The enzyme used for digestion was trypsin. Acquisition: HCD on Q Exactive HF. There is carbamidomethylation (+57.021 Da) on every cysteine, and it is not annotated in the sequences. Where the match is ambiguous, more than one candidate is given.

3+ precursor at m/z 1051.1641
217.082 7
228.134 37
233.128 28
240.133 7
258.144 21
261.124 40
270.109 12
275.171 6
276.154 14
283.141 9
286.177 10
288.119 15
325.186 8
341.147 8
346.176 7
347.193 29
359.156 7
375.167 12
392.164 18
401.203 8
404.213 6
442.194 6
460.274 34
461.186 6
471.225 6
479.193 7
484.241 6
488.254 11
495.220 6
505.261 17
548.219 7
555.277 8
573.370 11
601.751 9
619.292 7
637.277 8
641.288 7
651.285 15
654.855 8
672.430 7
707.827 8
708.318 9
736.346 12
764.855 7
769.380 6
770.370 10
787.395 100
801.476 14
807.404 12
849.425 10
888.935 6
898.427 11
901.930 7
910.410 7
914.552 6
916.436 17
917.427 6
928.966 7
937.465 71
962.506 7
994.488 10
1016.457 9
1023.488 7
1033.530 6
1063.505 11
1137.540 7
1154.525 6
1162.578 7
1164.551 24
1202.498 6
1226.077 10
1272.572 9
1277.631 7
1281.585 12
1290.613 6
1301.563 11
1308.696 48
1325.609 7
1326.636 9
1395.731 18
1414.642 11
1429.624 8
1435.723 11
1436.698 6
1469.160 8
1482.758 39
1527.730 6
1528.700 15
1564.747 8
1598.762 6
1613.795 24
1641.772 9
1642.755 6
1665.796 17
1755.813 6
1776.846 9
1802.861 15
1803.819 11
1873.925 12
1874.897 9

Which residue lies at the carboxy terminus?
K (lysine).

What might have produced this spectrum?
TIADTAQAESDFVHTEGTITFEPGQTEQK
ID confidence: 99%

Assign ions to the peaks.
275.171 is y2; 404.213 is y3; 505.261 is y4; 787.395 is y7; 916.436 is y8; 1063.505 is y9; 1164.551 is y10; 1277.631 is y11; 1564.747 is y14; 1665.796 is y15; 1802.861 is y16; 901.930 is y16 2+; 1226.077 is y22 2+; 1325.609 is y24 2+; 1469.160 is y27 2+; 286.177 is b3; 401.203 is b4; 258.144 is y2-NH3; 769.380 is y7-H2O; 770.370 is y7-NH3; 898.427 is y8-H2O; 1281.585 is y23-NH3 2+; 484.241 is b5-H2O; 555.277 is b6-H2O; 270.109 is int ADT-H2O; 283.141 is int PGQ; 288.119 is int ADT; 341.147 is int QTE-H2O; 359.156 is int QTE; 641.288 is int PGQTEQ
Probable co-eluting peptide: INPYMSSPCHIEVILAEK, charge 2, m/z 1051.03; its peaks: 228.134 is b2; 276.154 is y2; 325.186 is b3; 347.193 is y3; 460.274 is y4; 488.254 is b4; 619.292 is b5; 672.430 is y6; 801.476 is y7; 914.552 is y8; 1308.696 is y11; 1395.731 is y12; 1429.624 is b12; 1482.758 is y13; 1528.700 is b13; 1613.795 is y14; 1641.772 is b14; 1873.925 is y16